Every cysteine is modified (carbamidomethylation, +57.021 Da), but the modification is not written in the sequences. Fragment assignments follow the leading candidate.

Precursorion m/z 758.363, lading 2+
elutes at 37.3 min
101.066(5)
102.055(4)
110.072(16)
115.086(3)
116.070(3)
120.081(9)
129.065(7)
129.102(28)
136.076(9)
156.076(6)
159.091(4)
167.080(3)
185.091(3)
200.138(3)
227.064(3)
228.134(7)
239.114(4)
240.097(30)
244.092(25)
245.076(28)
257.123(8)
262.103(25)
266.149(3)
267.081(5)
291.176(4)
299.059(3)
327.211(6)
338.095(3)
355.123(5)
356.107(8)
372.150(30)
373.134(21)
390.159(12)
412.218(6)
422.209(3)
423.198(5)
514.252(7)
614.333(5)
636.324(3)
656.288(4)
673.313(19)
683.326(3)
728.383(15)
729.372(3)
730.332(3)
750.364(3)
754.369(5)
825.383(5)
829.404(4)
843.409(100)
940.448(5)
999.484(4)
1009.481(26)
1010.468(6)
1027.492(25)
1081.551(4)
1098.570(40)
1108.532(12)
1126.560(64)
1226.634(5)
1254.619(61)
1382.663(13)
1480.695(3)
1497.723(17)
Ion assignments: imm. W = 159.09, internal PS-18 = 167.08, internal PS = 185.09, internal VQ-28 = 200.14, internal VQ = 228.13, y2-18 = 244.09, y2-17 = 245.08, internal QQ = 257.12, y2 = 262.10, b3 = 327.21, y3-18 = 372.15, y3-17 = 373.13, y3 = 390.16, internal PSVQ = 412.22, b7^2 = 422.21, b9^2 = 514.25, b5 = 614.33, y6-17 = 656.29, y6 = 673.31, b12-17^2 = 683.33, b6 = 728.38, b7 = 843.41, b8 = 940.45, b9-18 = 1009.48, b9-17 = 1010.47, b9 = 1027.49, a10 = 1098.57, b10-18 = 1108.53, b10 = 1126.56, b11 = 1254.62, b12 = 1382.66
Best match: IGRTWNDPSVQQD
Chance of being right: 0.99
Modifications: none | Formula: C64H98N20O23 | Calculated monoisotopic mass: 1514.7114 Da | Explained intensity: 73% | Backbone bonds with an ion: 9 of 12 | Protein: Endoplasmic reticulum chaperone BiP (Hspa5, P20029) | Measured neutral mass: 1514.711 Da | Residues the ladder does not order: I1-R3, T4-W5

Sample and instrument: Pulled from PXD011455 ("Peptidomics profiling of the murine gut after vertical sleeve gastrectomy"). The material is from Mus musculus. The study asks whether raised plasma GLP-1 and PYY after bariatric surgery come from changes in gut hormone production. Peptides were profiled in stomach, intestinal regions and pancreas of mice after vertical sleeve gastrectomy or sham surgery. The sample: extract: 80% acetonitrile supernatant, HLB solid phase extraction, reduced and alkylated peptides. The peptides were not produced by a protease digestion step. Measured on Q Exactive.